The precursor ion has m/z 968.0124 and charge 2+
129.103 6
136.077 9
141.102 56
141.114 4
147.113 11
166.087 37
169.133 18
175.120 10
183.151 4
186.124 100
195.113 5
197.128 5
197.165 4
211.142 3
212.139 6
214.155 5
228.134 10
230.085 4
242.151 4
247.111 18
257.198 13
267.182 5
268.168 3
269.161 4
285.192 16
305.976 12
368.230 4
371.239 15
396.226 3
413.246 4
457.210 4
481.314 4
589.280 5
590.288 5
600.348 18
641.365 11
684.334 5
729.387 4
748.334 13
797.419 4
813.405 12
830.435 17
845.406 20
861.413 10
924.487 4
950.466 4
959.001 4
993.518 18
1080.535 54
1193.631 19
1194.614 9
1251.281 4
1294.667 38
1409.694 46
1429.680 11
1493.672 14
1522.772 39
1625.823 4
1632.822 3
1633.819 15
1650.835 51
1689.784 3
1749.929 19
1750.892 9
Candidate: (cam)-KVQIDTLSYTEGATPVR
Est. probability: 60%
Other contenders: K(cam)VQIDTLSYTEGATPVR 30%
Protein's organism: Clostridioides difficile
Precursor neutral mass: 1934.010 Da
What each peak is under the best match:
175.120  y_1
371.239  y_3
600.348  y_6
729.387  y_7
830.435  y_8
993.518  y_9
1080.535  y_10
1193.631  y_11
1294.667  y_12
1409.694  y_13
1522.772  y_14
1650.835  y_15
1749.929  y_16
186.124  b_1
285.192  b_2
413.246  b_3
641.365  b_5
813.405  y_8-17
1632.822  y_15-18
1633.819  y_15-17
267.182  b_2-18
268.168  b_2-17
396.226  b_3-17
257.198  a_2
959.001  prec-18^2+
169.133  int PV-28
197.128  int PV
214.155  int QI-28
228.134  int VQ
242.151  int QI
136.077  immonium Y

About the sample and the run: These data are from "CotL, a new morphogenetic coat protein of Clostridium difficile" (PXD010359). The origin of the sample is Clostridioides difficile 630. Proteins were digested with trypsin. Instrument = Q Exactive HF; fragmentation = HCD.